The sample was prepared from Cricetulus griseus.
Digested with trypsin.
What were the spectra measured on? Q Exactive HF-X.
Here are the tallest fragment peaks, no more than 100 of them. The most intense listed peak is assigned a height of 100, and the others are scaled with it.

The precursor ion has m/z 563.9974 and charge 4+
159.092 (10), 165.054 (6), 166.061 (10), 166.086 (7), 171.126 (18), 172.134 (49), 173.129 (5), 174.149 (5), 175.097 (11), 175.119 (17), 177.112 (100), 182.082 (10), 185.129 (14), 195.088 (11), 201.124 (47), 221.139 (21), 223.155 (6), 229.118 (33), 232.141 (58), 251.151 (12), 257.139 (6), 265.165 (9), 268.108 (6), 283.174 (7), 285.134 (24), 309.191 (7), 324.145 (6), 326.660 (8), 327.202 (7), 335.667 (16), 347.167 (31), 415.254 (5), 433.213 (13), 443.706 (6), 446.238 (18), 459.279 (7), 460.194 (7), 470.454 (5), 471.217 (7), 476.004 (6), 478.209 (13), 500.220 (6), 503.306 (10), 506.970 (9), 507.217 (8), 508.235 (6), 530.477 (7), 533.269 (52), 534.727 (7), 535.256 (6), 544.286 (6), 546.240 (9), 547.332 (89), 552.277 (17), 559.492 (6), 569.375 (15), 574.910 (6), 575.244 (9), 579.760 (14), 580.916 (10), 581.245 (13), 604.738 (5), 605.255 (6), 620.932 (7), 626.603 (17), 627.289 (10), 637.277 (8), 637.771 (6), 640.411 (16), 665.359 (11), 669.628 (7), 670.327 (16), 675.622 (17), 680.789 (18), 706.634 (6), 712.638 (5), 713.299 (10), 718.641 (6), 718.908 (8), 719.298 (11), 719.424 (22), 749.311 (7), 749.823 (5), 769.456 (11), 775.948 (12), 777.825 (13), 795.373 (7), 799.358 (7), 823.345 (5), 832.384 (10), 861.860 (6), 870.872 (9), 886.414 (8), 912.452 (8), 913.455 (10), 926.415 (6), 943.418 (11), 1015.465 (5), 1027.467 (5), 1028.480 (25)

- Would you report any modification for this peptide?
  Yes, it carries deamidation on N9 and deamidation on N19.

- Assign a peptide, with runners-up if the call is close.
  VEFHWGHSN(deam)GSAGSEHSVN(deam)GR
Chance of being right: 98%

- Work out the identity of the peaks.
  imm. W = 159.092; y1 = 175.119; a2 = 201.124; b2 = 229.118; y2 = 232.141; y6-H2O²⁺ = 326.660; y6²⁺ = 335.667; y3 = 347.167; y8²⁺ = 443.706; y4 = 446.238; int FHW = 471.217; y19⁴⁺ = 506.970; y19⁴⁺ M+1 = 507.217; y5 = 533.269; precursor-H2O⁴⁺ = 559.492; y12²⁺ = 579.760; y17³⁺ = 580.916; y17³⁺ M+1 = 581.245; y18³⁺ = 626.603; y13²⁺ = 637.277; y6 = 670.327; y19³⁺ = 675.622; y14²⁺ = 680.789; y20³⁺ = 718.641; b14-NH3²⁺ = 719.298; y15²⁺ = 749.311; y16²⁺ = 777.825; y17-H2O²⁺ = 861.860; y17²⁺ = 870.872; y9 = 943.418